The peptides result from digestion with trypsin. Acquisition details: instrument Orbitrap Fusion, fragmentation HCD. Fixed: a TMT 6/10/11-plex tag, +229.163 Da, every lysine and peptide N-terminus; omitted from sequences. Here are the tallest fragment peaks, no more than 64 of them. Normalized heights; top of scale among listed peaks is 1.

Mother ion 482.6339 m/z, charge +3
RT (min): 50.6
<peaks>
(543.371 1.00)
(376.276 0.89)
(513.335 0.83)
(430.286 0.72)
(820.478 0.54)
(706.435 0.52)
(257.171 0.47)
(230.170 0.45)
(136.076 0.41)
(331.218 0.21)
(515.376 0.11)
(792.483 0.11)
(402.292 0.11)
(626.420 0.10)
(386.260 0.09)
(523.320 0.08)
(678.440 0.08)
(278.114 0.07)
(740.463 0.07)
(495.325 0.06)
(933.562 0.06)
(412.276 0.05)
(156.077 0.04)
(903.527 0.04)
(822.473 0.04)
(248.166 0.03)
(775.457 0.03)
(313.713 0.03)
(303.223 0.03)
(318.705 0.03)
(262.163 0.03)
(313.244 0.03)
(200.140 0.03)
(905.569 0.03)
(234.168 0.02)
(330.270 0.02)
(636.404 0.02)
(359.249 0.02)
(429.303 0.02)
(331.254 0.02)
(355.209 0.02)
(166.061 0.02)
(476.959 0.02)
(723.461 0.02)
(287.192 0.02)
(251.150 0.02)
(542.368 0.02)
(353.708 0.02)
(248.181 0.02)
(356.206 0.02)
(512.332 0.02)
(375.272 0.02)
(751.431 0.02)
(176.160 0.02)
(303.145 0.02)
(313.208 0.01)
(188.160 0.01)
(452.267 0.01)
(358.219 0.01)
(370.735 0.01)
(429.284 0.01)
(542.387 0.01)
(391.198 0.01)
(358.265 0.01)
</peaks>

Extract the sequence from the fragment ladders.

From precursor m/z 482.6339 and charge 3+, the neutral mass comes to 1444.880 Da.

y ladder from the C-terminus, baseline water + proton = 19.018:
y1 376.276: +357.258 = K(+229.16)
y2 513.335: +137.059 = H
y3 626.420: +113.085 = L/I
y4 740.463: +114.043 = N
y5 903.527: +163.064 = Y
Gap from the last y ion to MH+: 542.36 = a gap, left open

b ions, from the N-terminus, starting at a proton (1.007):
b1 331.218: +330.211 = T with the terminal +229.16
b2 430.286: +99.068 = V
b3 543.371: +113.085 = L/I
b4 706.435: +163.064 = Y
b5 820.478: +114.043 = N
b6 933.562: +113.084 = L/I
MH+ less water exceeds the last b ion by 494.31, corresponding to possibly H + K(+229.16)

The matched peptide reads TVIYNIHK and has a calculated mass of 1444.881 Da. The steps do not tell L from I, so the letters chosen there are not shown by the ladders.

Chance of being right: 99%
Ion assignments: 136.076 imm. Y, 230.170 cleaved tag, 251.150 internal-IH, 257.171 y2++, 278.114 internal-YN, 303.223 a1, 313.713 y3++, 331.218 b1, 358.265 y1-H2O, 359.249 y1-NH3, 370.735 y4++, 376.276 y1, 391.198 internal-IYN, 402.292 a2, 412.276 b2-H2O, 430.286 b2, 452.267 y5++, 476.959 precursor-NH3+++, 495.325 y2-H2O, 513.335 y2, 515.376 a3, 543.371 b3, 626.420 y3, 678.440 a4, 706.435 b4, 740.463 y4, 792.483 a5, 820.478 b5, 903.527 y5, 905.569 a6, 933.562 b6